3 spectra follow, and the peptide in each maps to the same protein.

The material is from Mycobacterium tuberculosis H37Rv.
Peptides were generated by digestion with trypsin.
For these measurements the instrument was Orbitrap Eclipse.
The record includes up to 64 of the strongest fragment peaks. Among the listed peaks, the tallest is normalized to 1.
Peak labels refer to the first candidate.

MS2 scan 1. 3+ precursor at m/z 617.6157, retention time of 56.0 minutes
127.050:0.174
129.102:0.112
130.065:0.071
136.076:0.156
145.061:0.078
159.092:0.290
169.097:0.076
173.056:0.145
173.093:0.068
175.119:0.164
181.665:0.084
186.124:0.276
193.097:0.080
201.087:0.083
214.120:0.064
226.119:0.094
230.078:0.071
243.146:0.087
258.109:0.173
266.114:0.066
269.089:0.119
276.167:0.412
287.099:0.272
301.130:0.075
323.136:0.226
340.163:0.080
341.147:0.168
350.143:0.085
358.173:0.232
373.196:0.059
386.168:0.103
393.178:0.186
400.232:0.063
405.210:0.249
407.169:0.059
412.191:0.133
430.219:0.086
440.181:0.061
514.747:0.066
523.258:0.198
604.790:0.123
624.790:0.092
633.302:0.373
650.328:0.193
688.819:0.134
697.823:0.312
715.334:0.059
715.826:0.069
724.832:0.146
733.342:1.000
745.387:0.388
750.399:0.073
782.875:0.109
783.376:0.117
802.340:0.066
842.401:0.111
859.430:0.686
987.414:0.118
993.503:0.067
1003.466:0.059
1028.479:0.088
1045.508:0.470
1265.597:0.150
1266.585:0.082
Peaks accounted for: 175.119 = y1; 276.167 = y2; 405.210 = y3; 745.387 = y6; 373.196 = y6²⁺; 859.430 = y7; 430.219 = y7²⁺; 1045.508 = y8; 523.258 = y8²⁺; 604.790 = y9²⁺; 1265.597 = y10; 633.302 = y10²⁺; 697.823 = y11²⁺; 733.342 = y12²⁺; 782.875 = y13²⁺; 173.056 = b2; 287.099 = b3; 386.168 = b4; 842.401 = y7-NH3; 1028.479 = y8-NH3; 514.747 = y8-NH3²⁺; 624.790 = y10-NH3²⁺; 688.819 = y11-H2O²⁺; 724.832 = y12-NH3²⁺; 269.089 = b3-H2O; 440.181 = b5-NH3; 145.061 = a2; 358.173 = a4; 173.093 = internal AE-CO; 186.124 = internal NV-CO; 201.087 = internal AE; 214.120 = internal NV; 230.078 = internal DN; 243.146 = internal NK; 258.109 = internal AEG; 301.130 = internal WN; 136.076 = Y immonium; 159.092 = W immonium; 783.376 = y13²⁺ M+1
Best match: GDNVAEGYWNKPDETR (confident)

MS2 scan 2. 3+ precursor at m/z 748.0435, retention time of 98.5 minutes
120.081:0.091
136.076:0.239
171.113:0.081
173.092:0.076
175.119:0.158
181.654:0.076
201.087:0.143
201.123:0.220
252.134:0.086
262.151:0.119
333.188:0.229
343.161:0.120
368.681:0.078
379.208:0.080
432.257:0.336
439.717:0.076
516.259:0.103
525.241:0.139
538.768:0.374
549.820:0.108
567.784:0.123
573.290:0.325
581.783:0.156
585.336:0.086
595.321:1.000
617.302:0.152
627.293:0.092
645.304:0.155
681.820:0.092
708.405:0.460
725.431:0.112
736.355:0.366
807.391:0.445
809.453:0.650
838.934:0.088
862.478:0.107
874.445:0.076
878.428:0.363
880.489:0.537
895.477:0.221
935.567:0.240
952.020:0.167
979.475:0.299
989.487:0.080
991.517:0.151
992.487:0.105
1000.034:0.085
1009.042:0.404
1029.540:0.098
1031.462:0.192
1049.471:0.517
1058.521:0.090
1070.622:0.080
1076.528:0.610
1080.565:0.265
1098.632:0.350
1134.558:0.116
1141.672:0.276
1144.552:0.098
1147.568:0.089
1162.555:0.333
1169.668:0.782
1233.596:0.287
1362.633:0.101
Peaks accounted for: 175.119 = y1; 262.151 = y2; 333.188 = y3; 432.257 = y4; 595.321 = y5; 708.405 = y6; 809.453 = y7; 880.489 = y8; 1080.565 = y10; 645.304 = b5; 1049.471 = b9; 525.241 = b9²⁺; 1162.555 = b10; 581.783 = b10²⁺; 1233.596 = b11; 617.302 = b11²⁺; 1362.633 = b12; 681.820 = b12²⁺; 862.478 = y8-H2O; 991.517 = y9-H2O; 627.293 = b5-H2O; 1031.462 = b9-H2O; 1144.552 = b10-H2O; 1134.558 = a10; 171.113 = internal GL; 173.092 = internal AT; 201.087 = internal AE; 516.259 = internal DMIR; 136.076 = Y immonium
Best match: EDMIRPSYGLAEATLYVASR (confident)

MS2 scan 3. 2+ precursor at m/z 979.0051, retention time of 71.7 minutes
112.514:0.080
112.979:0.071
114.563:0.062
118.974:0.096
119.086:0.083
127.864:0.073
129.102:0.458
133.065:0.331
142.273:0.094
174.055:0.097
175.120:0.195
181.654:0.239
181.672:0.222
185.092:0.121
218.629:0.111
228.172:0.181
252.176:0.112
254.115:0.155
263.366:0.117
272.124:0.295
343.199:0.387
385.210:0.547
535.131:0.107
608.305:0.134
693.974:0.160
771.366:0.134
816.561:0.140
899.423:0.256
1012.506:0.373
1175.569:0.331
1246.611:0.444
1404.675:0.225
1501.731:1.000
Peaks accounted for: 175.120 = y1; 608.305 = y6; 771.366 = y7; 899.423 = y8; 1012.506 = y9; 1175.569 = y10; 1246.611 = y11; 1404.675 = y13; 1501.731 = y14; 228.172 = b2; 343.199 = b3; 185.092 = internal PS
Best match: VKDLPSAAYLQYTSGSTR (confident)

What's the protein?
Putative fatty-acid--CoA ligase FadD21 (fadD21, P9WQ49).

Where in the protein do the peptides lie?
VKDLPSAAYLQYTSGSTR (158-175), EDMIRPSYGLAEATLYVASR (321-340), GDNVAEGYWNKPDETR (406-421).

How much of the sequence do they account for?
54 of 578 residues covered (9%).